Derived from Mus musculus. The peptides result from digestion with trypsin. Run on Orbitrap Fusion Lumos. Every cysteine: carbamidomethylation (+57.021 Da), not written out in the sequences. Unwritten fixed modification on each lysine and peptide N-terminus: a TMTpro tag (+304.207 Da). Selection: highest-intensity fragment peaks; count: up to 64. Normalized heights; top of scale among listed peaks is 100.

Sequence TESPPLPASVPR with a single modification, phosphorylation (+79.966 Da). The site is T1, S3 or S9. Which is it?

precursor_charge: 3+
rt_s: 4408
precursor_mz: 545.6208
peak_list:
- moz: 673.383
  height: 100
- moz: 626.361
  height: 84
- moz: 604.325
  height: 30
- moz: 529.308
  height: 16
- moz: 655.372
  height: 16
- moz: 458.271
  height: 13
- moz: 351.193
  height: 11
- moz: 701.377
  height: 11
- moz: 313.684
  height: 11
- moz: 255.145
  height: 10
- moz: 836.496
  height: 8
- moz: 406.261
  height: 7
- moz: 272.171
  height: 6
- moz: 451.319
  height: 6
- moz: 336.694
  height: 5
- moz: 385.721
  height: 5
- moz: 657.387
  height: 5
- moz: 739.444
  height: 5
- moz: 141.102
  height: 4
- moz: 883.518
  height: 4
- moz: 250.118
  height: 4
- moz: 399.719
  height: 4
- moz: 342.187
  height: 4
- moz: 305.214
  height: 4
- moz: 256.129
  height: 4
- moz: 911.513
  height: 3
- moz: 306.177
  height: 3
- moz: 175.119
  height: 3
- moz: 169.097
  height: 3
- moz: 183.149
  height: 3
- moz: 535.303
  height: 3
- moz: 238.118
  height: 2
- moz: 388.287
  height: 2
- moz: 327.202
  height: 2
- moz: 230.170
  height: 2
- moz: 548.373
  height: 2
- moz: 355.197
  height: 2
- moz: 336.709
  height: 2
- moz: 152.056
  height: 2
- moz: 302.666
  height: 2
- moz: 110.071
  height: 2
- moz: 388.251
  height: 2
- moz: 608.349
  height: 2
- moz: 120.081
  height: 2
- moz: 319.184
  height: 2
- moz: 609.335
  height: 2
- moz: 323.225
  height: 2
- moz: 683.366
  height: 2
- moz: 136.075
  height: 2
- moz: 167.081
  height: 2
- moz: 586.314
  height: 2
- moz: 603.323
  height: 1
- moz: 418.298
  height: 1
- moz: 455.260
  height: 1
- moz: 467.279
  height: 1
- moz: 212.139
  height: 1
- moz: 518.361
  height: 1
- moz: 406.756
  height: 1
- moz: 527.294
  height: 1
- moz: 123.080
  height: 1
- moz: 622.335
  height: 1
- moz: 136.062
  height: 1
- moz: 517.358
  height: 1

A modification at S3 accounts for b(1) at 406.261 and b(2) at 535.303, whereas one at T1 does not. Compatible with y(6)^2 at 313.684, y(5) at 529.308 and y(6) at 626.361: S3. Not compatible: S9. So it is S3: TES(ph)PPLPASVPR.

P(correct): 99%
Fragment ions: 175.119 is y(1), 272.171 is y(2), 458.271 is y(4), 529.308 is y(5), 626.361 is y(6), 313.684 is y(6)^2, 739.444 is y(7), 836.496 is y(8), 467.279 is y(9)^2, 406.261 is b(1), 535.303 is b(2), 255.145 is y(2)-NH3, 608.349 is y(6)-H2O, 609.335 is y(6)-NH3, 604.325 is b(3)-H3PO4, 701.377 is b(4)-H3PO4, 911.513 is b(6)-H3PO4, 141.102 is PA-CO internal, 169.097 is PA internal, 238.118 is PAS-H2O internal, 256.129 is PAS internal, 355.197 is PASV internal, 305.214 is tag ion